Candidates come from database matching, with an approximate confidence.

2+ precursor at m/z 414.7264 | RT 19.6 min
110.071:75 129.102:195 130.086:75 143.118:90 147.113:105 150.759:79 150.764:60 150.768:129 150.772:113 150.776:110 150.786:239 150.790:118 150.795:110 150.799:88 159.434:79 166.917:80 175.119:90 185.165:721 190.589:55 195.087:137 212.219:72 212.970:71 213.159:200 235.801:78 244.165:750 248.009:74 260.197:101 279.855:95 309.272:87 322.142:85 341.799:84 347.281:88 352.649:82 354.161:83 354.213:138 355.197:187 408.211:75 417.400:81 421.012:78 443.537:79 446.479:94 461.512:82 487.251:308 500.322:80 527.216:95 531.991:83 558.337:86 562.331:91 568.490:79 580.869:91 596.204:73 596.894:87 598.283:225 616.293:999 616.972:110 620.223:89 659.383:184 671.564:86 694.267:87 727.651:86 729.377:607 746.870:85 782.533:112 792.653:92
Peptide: VLEDQPK
Conf.: very high, 99%
PTMs: none; Elemental formula: C36H61N9O13; Calculated monoisotopic mass: 827.4389 Da; Share of listed intensity explained: 48%; Backbone bonds with an ion: 5 of 6; Source protein: Flagellar radial spoke protein 4 (RSP4, Q01656); Protein positions: 36-42; Species: Chlamydomonas reinhardtii; Observed mass: 827.438 Da; Order not fixed by the main ion series: D4-Q5
Matched peaks:
y5: 616.293
y2: 244.165
a2: 185.165
y6: 729.377
y4: 487.251
y5-H2O: 598.283
b2: 213.159
y1-H2O: 129.102
y3-NH3: 355.197
y3-H2O: 354.213
y1: 147.113
y1-NH3: 130.086

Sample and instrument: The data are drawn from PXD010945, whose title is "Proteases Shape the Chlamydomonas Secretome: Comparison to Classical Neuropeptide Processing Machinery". Species: Chlamydomonas reinhardtii. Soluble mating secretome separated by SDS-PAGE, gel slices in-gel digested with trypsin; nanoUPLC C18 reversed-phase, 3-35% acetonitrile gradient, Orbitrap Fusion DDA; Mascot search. Recorded for this sample: material: soluble secretome of mating gametes; extract: SDS-PAGE gel slice, tryptic digest. Proteins were proteolysed with trypsin. Measured on Orbitrap Fusion.